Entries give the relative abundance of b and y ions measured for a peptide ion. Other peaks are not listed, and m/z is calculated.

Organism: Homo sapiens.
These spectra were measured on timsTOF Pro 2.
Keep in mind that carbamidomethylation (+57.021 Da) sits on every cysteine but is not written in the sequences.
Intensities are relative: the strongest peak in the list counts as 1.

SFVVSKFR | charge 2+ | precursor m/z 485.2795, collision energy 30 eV
235.11/0.48 b2, 322.19/0.53 y2, 334.18/0.31 b3, 450.28/0.23 y3, 520.28/0.38 b5, 537.31/0.89 y4, 636.38/1.00 y5, 735.45/0.60 y6, 795.44/0.08 b7

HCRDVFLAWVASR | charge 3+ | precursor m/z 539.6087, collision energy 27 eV
285.12/0.49 b4²⁺, 309.67/0.58 y5²⁺, 333.19/0.41 y3, 408.18/0.93 b6²⁺, 432.26/1.00 y4, 464.73/0.27 b7²⁺, 500.25/0.57 b8²⁺, 569.22/0.20 b4, 593.28/0.35 b9²⁺, 618.34/0.23 y5
660.36/0.12 y11²⁺, 668.29/0.27 b5, 689.37/0.25 y6, 802.46/0.12 y7, 815.36/0.40 b6, 928.45/0.21 b7, 999.48/0.49 b8, 1048.59/0.26 y9

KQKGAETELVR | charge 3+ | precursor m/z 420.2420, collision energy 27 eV
257.16/0.25 b2, 274.19/0.17 y2, 387.27/0.52 y3, 501.78/0.16 y9²⁺, 513.31/0.21 b5, 516.31/1.00 y4, 617.36/0.83 y5, 642.36/0.44 b6, 746.40/0.19 y6, 817.44/0.08 y7
872.45/0.07 b8, 874.46/0.36 y8

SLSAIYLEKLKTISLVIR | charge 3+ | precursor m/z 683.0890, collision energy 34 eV
288.16/0.87 b3, 359.19/0.54 b4, 587.39/0.34 y5, 635.34/0.56 b6, 650.42/1.00 y11²⁺, 700.47/0.34 y6, 706.96/0.41 y12²⁺, 788.50/0.69 y13²⁺, 801.52/0.56 y7, 924.07/0.61 y16²⁺
929.61/0.36 y8, 1042.70/0.70 y9, 1170.79/0.37 y10, 1299.84/0.53 y11

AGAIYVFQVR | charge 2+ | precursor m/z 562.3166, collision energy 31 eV
200.10/0.99 b3, 402.25/0.14 y3, 549.31/0.97 y4, 648.38/0.65 y5, 811.45/1.00 y6, 924.53/0.27 y7

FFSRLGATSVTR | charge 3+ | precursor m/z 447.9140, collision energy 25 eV
276.17/0.35 y2, 326.18/0.43 b5²⁺, 462.27/0.08 y4, 480.78/0.18 y9²⁺, 524.30/0.29 y10²⁺, 563.31/0.05 y5, 597.83/1.00 y11²⁺, 691.37/0.33 y7, 708.38/0.22 b6, 779.42/0.17 b7
804.46/0.06 y8

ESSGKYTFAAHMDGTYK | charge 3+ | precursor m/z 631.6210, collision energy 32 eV
310.18/0.75 y2, 411.22/0.37 y3, 426.19/0.28 y7²⁺, 461.71/0.36 y8²⁺, 468.25/0.63 y4, 570.76/0.28 y10²⁺, 583.27/0.52 y5, 590.28/0.35 b11²⁺, 621.28/0.49 y11²⁺, 652.29/0.39 b6
702.82/0.43 y12²⁺, 713.31/0.30 b13²⁺, 714.31/0.29 y6, 753.34/0.37 b7, 766.86/0.55 y13²⁺, 795.37/0.12 y14²⁺, 851.37/0.42 y7, 873.88/0.12 b16²⁺, 882.41/1.00 y16²⁺, 922.41/0.59 y8
993.45/0.70 y9, 1042.48/0.24 b10, 1140.51/0.59 y10

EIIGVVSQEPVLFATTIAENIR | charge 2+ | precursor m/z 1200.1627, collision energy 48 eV
413.24/0.56 b4, 512.31/0.56 b5, 531.29/1.00 y4, 602.33/0.63 y5, 611.38/0.37 b6, 698.41/0.57 b7, 715.41/0.50 y6, 826.47/0.43 b8, 917.51/0.78 y8, 955.51/0.99 b9
988.54/0.15 y9, 1135.61/0.72 y10, 1248.69/0.19 y11, 1444.82/0.31 y13

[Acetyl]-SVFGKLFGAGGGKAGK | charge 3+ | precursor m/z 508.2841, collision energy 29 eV
351.70/0.21 y9²⁺, 403.27/0.20 y4, 433.21/0.34 b4, 460.29/0.46 y5, 481.77/0.19 y11²⁺, 517.31/0.24 y6, 545.82/0.16 y12²⁺, 561.30/0.44 b5, 574.33/0.48 y7, 574.33/1.00 y13²⁺
645.37/0.08 y8, 647.87/0.08 y14²⁺, 674.39/0.08 b6, 702.39/0.50 y9, 849.46/0.15 y10, 962.54/0.08 y11

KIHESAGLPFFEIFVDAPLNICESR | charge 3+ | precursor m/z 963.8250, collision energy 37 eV
494.75/0.72 y8²⁺, 508.29/0.51 b4, 530.27/0.43 y9²⁺, 551.22/0.17 y4, 614.33/1.00 b11²⁺, 678.85/0.42 b12²⁺, 710.85/0.12 y12²⁺, 735.39/0.66 b13²⁺, 808.93/0.52 b14²⁺, 858.46/0.13 b15²⁺
915.97/0.30 b16²⁺, 951.49/0.51 b17²⁺, 988.49/0.25 y8, 1080.58/0.11 b10, 1084.05/0.56 y18²⁺, 1174.55/0.27 y10, 1191.59/0.12 y21²⁺, 1227.65/0.11 b11, 1273.62/0.31 y11, 1420.69/0.26 y12

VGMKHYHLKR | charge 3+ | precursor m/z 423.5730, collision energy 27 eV
277.15/0.47 b5²⁺, 277.18/0.96 y4²⁺, 303.21/0.62 y2, 358.71/0.52 y5²⁺, 416.30/0.55 y3, 427.24/0.98 y6²⁺, 491.29/1.00 y7²⁺, 553.29/0.55 b5, 553.36/0.71 y4, 556.81/0.48 y8²⁺
585.32/0.43 y9²⁺, 716.42/0.66 y5, 853.48/0.54 y6, 981.57/0.44 y7

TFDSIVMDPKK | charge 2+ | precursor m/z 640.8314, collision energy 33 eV
364.15/0.38 b3, 372.26/0.15 y3, 564.27/0.18 b5, 618.33/0.85 y5, 663.33/0.15 b6, 717.40/1.00 y6, 830.48/0.47 y7, 917.51/0.82 y8, 1032.54/0.35 y9

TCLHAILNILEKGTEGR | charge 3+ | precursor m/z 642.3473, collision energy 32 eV
232.14/0.37 y2, 324.18/0.77 y6²⁺, 405.22/0.75 b7²⁺, 445.24/0.31 y8²⁺, 462.24/0.18 b8²⁺, 501.78/0.68 y9²⁺, 512.23/0.46 b4, 518.78/0.72 b9²⁺, 519.25/0.86 y5, 558.80/1.00 y10²⁺
583.27/0.15 b5, 615.35/0.77 y11²⁺, 647.35/0.46 y6, 696.35/0.35 b6, 707.41/0.60 y13²⁺, 732.41/0.94 b13²⁺, 775.94/0.69 y14²⁺, 776.39/0.94 y7, 809.43/0.40 b7, 889.47/0.72 y8
923.48/0.42 b8, 1036.56/0.32 b9, 1229.68/0.18 y11, 1342.77/0.17 y12

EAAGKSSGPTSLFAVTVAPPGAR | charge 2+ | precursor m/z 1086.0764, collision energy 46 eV
303.18/0.31 y3, 457.24/0.16 b5, 497.28/0.62 y5, 568.32/0.79 y6, 631.30/0.50 b7, 667.39/1.00 y7, 688.33/0.48 b8, 768.44/0.51 y8, 867.50/0.26 y9, 1085.61/0.32 y11
1086.54/0.46 b12, 1233.61/0.31 b13, 1285.73/0.38 y13, 1403.72/0.91 b15, 1603.83/0.26 b17, 1674.87/0.14 b18